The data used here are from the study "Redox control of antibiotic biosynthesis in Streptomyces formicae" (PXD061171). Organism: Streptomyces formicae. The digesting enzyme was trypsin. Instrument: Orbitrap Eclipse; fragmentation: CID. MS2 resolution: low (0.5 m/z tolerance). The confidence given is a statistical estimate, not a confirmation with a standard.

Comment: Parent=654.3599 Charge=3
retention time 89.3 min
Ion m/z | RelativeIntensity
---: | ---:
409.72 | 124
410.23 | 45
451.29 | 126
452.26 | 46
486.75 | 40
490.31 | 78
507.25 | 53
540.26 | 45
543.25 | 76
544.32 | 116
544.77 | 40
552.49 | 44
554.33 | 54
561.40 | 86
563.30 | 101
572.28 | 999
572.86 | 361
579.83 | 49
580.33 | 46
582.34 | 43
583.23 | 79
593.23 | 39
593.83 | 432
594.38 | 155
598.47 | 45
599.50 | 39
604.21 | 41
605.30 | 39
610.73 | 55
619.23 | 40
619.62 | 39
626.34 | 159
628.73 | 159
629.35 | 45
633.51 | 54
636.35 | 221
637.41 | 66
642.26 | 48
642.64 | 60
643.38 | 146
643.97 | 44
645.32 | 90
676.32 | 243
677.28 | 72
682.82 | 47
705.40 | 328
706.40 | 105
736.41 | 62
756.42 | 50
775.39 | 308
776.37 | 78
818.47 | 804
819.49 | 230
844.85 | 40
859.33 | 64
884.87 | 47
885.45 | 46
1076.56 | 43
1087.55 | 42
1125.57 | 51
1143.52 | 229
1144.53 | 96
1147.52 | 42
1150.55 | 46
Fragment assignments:
409.72,b4++
490.31,y4+
543.25,y5-H2O+
544.32,b7++ or y5-NH3+
561.40,y5+
563.30,y11-H2O++
572.28,y11++
593.83,b8++
628.73,y12++
643.38,b9++
676.32,y6+
677.28,y6+ 13C
705.40,b3+
706.40,b3+ 13C
775.39,y7+
776.37,y7+ 13C
818.47,b4+
819.49,b4+ 13C
1087.55,b7+
1125.57,y11-H2O+
1143.52,y11+
1144.53,y11+ 13C
Candidate sequences:
#1 (tmtpro)-WTILPDGVVDADTVR [confident, 99%]
Modifications: a TMTpro tag on the N-terminus; Calculated mass: 1960.0590 Da; Error: -0.6 ppm; Bond coverage: 7 of 14; Stretches of unproven order: W1-I3, P5-G7, D12-R15